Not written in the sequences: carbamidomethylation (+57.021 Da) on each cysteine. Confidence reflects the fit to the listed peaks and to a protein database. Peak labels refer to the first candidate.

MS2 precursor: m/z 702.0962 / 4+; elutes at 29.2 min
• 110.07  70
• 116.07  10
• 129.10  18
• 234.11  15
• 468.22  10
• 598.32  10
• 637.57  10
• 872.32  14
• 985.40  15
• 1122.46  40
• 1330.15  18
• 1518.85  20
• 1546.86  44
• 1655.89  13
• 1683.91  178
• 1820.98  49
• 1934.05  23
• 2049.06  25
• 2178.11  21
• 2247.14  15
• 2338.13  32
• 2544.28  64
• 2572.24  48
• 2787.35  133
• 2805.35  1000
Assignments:
110.07 immonium H
234.11 y2
468.22 y4
872.32 y7
985.40 y8
1122.46 y9
1330.15 b22++
1518.85 a13
1546.86 b13
1683.91 b14
1820.98 b15
1934.05 b16
2049.06 b17
2178.11 b18
2338.13 b19
2572.24 b21
2805.35 precursor
Suggested sequence: YRSKTSNRPLMVIHHLDECPHSQ
How sure: fairly confident, 90%
Modified residues: only the fixed ones
Theoretical neutral mass: 2804.3599 Da
Bonds covered: 9 of 22
Source protein: Anterior gradient protein 2 homolog (Agr2, O88312)
Position in protein: 63-85
Species: Mus musculus
Neutral mass: 2804.356 Da
Order not fixed by the main ion series: Y1-I13, P20-H21

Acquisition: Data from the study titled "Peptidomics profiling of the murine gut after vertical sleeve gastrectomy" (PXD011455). Sample organism: Mus musculus. Tissue homogenised in 6M guanidine HCl, proteins precipitated with 80% acetonitrile, HLB micro-elution SPE, reduction and alkylation; nano and normal flow LC-MS/MS on Ultimate 3000 with Q Exactive Plus, data-dependent acquisition, intact peptide search. Recorded for this sample: extract: 80% acetonitrile supernatant, HLB solid phase extraction, reduced and alkylated peptides. The analysis was done without digesting the sample with a protease.